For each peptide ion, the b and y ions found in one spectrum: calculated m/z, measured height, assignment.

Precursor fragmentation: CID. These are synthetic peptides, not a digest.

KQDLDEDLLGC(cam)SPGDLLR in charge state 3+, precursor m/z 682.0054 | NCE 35
201.147 / 1 y3 2+
288.203 / 6 y2
335.698 / 21 y6 2+
379.214 / 11 y7 2+
401.287 / 8 y3
422.688 / 2 b7 2+
459.229 / 20 y8 2+
479.230 / 15 b8 2+
485.272 / 4 b4
487.740 / 19 y9 2+
516.314 / 6 y4
535.772 / 24 b9 2+
544.282 / 22 y10 2+
564.283 / 29 b10 2+
573.336 / 16 y5
600.299 / 7 b5
600.824 / 9 y11 2+
644.298 / 40 b11 2+
658.337 / 7 y12 2+
670.388 / 100 y6
722.859 / 2 y13 2+
729.341 / 3 b6
736.340 / 5 b13 2+
757.420 / 52 y7
764.851 / 4 b14 2+
780.372 / 3 y14 2+
822.365 / 8 b15 2+
836.914 / 2 y15 2+
844.368 / 11 b7
878.907 / 11 b16 2+
894.428 / 3 y16 2+
917.451 / 28 y8
935.449 / 20 b17 2+
957.452 / 44 b8
958.457 / 23 y17 2+
974.472 / 63 y9
1070.536 / 30 b9
1087.556 / 5 y10
1127.558 / 11 b10
1287.589 / 3 b11
1374.621 / 5 b12

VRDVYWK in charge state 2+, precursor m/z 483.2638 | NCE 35
147.113 / 10 y1
256.177 / 4 b2
298.166 / 8 y4 2+
333.192 / 24 y2
371.204 / 26 b3
410.211 / 6 b6 2+
433.730 / 2 y6 2+
470.272 / 11 b4
496.255 / 6 y3
595.324 / 23 y4
633.336 / 87 b5
710.351 / 11 y5
819.415 / 100 b6

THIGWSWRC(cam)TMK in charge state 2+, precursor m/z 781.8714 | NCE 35
239.114 / 31 b2
278.153 / 4 y2
341.669 / 1 b6 2+
352.198 / 41 b3
379.201 / 4 y3
409.219 / 9 b4
441.210 / 2 y6 2+
484.726 / 2 y7 2+
512.759 / 5 b8 2+
539.232 / 11 y4
577.765 / 7 y8 2+
592.775 / 4 b9 2+
595.299 / 17 b5
606.276 / 5 y9 2+
643.298 / 22 b10 2+
662.818 / 66 y10 2+
682.331 / 10 b6
695.333 / 19 y5
708.819 / 43 b11 2+
731.348 / 29 y11 2+
868.410 / 6 b7
881.412 / 19 y6
968.444 / 45 y7
1024.511 / 9 b8
1154.523 / 25 y8
1184.542 / 3 b9
1211.545 / 100 y9
1285.589 / 9 b10
1324.629 / 57 y10
1416.630 / 14 b11

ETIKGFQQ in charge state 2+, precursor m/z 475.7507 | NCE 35
147.076 / 52 y1
231.098 / 8 b2
275.135 / 95 y2
338.687 / 3 b6 2+
344.182 / 11 b3
360.706 / 25 y6 2+
402.716 / 8 b7 2+
411.229 / 12 y7 2+
422.203 / 100 y3
479.225 / 3 y4
529.298 / 3 b5
607.320 / 39 y5
676.366 / 8 b6
720.404 / 13 y6
804.425 / 32 b7
821.452 / 3 y7

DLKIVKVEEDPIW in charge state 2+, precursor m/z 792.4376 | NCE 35
318.181 / 2 y2
357.213 / 4 b3
415.234 / 27 y3
470.297 / 17 b4
527.811 / 1 b9 2+
530.261 / 8 y4
569.366 / 31 b5
585.324 / 4 b10 2+
633.851 / 10 b11 2+
659.304 / 4 y5
678.382 / 14 y11 2+
690.393 / 100 b12 2+
697.461 / 8 b6
734.924 / 31 y12 2+
796.529 / 3 b7
887.415 / 8 y7
925.572 / 12 b8
1015.509 / 19 y8
1054.614 / 18 b9
1114.578 / 23 y9
1169.641 / 63 b10
1227.662 / 16 y10
1266.694 / 2 b11
1379.778 / 7 b12

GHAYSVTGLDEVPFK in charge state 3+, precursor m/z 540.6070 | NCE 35
294.181 / 5 y2
308.148 / 2 b6 2+
358.672 / 8 b7 2+
367.690 / 3 y6 2+
387.182 / 9 b8 2+
391.234 / 52 y3
424.232 / 14 y7 2+
443.725 / 63 b9 2+
452.742 / 31 y8 2+
490.302 / 17 y4
501.238 / 28 b10 2+
503.266 / 42 y9 2+
516.220 / 2 b5
565.759 / 13 b11 2+
596.316 / 1 y11 2+
615.289 / 86 b6
619.345 / 24 y5
663.820 / 5 b13 2+
716.336 / 25 b7
734.372 / 100 y6
737.354 / 16 b14 2+
773.358 / 31 b8
781.896 / 2 y14 2+
847.456 / 9 y7
886.442 / 4 b9
904.477 / 12 y8
1005.525 / 3 y9
1130.511 / 1 b11

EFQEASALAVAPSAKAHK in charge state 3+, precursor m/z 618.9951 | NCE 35
277.118 / 2 b2
369.716 / 8 y7 2+
405.177 / 12 b3
454.769 / 7 y9 2+
490.288 / 15 y10 2+
534.219 / 2 b4
546.830 / 16 y11 2+
554.341 / 2 y5
582.348 / 26 y12 2+
605.257 / 7 b5
625.864 / 53 y13 2+
641.373 / 2 y6
661.383 / 91 y14 2+
692.289 / 2 b6
725.904 / 100 y15 2+
738.426 / 5 y7
763.326 / 2 b7
789.934 / 27 y16 2+
809.463 / 4 y8
854.936 / 1 b17 2+
863.468 / 3 y17 2+
876.410 / 1 b8
908.531 / 3 y9

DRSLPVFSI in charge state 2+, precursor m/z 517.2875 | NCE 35
219.134 / 44 y2
272.135 / 2 b2
366.202 / 34 y3
408.224 / 16 b7 2+
451.740 / 100 b8 2+
459.774 / 2 y8 2+
465.271 / 3 y4
472.251 / 49 b4
562.324 / 38 y5
569.304 / 2 b5
668.373 / 47 b6
762.440 / 2 y7
815.441 / 93 b7
902.473 / 23 b8

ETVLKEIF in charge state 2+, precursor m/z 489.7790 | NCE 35
166.086 / 100 y1
231.098 / 8 b2
279.170 / 8 y2
325.200 / 6 y5 2+
330.166 / 4 b3
374.734 / 9 y6 2+
407.239 / 26 b7 2+
408.213 / 21 y3
425.258 / 30 y7 2+
443.250 / 4 b4
536.308 / 55 y4
649.392 / 25 y5
700.388 / 6 b6
748.460 / 13 y6
813.472 / 53 b7

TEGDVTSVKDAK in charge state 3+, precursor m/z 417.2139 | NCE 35
147.113 / 1 y1
218.150 / 28 y2
231.098 / 21 b2
374.714 / 3 y7 2+
403.146 / 2 b4
424.248 / 5 y8 2+
481.761 / 4 y9 2+
502.214 / 2 b5
510.272 / 100 y10 2+
516.746 / 35 b10 2+
560.340 / 1 y5
574.793 / 10 y11 2+
647.372 / 1 y6

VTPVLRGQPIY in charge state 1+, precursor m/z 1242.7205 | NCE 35
392.218 / 4 y3
397.245 / 5 b4
510.329 / 7 b5
520.277 / 3 y4
577.298 / 3 y5
666.430 / 47 b6
723.451 / 22 b7
733.399 / 14 y6
846.483 / 14 y7
851.510 / 49 b8
945.552 / 5 y8
948.562 / 7 b9
1042.604 / 42 y9
1061.647 / 100 b10
1143.652 / 6 y10

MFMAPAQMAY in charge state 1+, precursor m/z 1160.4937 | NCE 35
410.157 / 3 b3
481.194 / 3 b4
512.217 / 3 y4
578.247 / 1 b5
649.284 / 6 b6
680.307 / 100 y6
751.344 / 28 y7
777.342 / 25 b7
882.385 / 13 y8
908.383 / 67 b8
979.420 / 89 b9

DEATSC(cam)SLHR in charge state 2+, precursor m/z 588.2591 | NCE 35
175.119 / 5 y1
245.077 / 34 b2
312.178 / 29 y2
316.114 / 19 b3
336.666 / 2 y5 2+
380.182 / 7 y6 2+
417.162 / 17 b4
425.262 / 19 y3
430.706 / 31 y7 2+
466.224 / 100 y8 2+
504.194 / 4 b5
512.294 / 43 y4
530.746 / 60 y9 2+
664.224 / 3 b6
672.325 / 52 y5
751.256 / 4 b7
759.357 / 87 y6
860.404 / 65 y7
864.340 / 6 b8
931.441 / 31 y8
1001.399 / 35 b9